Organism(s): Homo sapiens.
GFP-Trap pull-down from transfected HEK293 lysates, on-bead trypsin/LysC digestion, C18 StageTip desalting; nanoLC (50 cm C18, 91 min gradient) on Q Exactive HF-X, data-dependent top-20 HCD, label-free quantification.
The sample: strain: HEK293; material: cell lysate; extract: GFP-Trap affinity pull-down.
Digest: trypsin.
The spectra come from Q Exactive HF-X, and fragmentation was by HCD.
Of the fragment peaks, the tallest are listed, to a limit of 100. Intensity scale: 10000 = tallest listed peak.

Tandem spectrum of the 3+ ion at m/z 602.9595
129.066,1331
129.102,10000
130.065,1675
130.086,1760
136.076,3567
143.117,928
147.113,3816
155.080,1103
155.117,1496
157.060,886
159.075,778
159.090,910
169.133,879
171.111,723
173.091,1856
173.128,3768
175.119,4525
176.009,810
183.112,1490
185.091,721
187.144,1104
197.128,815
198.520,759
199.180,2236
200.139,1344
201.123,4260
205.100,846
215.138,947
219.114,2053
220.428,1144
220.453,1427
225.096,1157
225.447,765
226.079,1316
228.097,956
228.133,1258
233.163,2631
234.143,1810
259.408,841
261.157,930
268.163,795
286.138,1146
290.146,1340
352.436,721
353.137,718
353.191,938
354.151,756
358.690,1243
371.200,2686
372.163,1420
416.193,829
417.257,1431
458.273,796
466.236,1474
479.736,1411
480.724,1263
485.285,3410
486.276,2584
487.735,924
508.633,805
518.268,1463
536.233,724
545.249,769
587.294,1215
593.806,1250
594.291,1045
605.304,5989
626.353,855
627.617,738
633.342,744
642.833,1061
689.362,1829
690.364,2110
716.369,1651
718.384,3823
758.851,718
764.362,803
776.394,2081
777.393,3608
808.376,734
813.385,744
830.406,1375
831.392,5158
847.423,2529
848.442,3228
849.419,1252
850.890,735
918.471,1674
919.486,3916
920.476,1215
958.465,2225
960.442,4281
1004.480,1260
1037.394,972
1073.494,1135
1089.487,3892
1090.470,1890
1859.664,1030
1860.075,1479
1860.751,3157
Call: FLRPSDDEELSFHSK
Match confidence: very high
Close rivals: -
Modifications: none
Theoretical neutral mass: 1805.8584 Da
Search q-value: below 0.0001
Protein's organism: Homo sapiens
Residues the ladder does not order: P4-D6
Peak identities:
* 147.113 = y(1)
* 234.143 = y(2)
* 371.200 = y(3)
* 518.268 = y(4)
* 605.304 = y(5)
* 718.384 = y(6)
* 847.423 = y(7)
* 830.406 = y(14)++
* 261.157 = b(2)
* 417.257 = b(3)
* 716.369 = b(6)
* 358.690 = b(6)++
* 831.392 = b(7)
* 416.193 = b(7)++
* 960.442 = b(8)
* 480.724 = b(8)++
* 1089.487 = b(9)
* 545.249 = b(9)++
* 129.102 = y(1)-H2O
* 130.086 = y(1)-NH3
* 353.191 = y(3)-H2O
* 587.294 = y(5)-H2O
* 958.465 = y(8)-H2O
* 479.736 = y(8)-H2O++
* 1073.494 = y(9)-H2O
* 813.385 = b(7)-H2O
* 536.233 = b(9)-H2O++
* 233.163 = a(2)
* 372.163 = internal SFH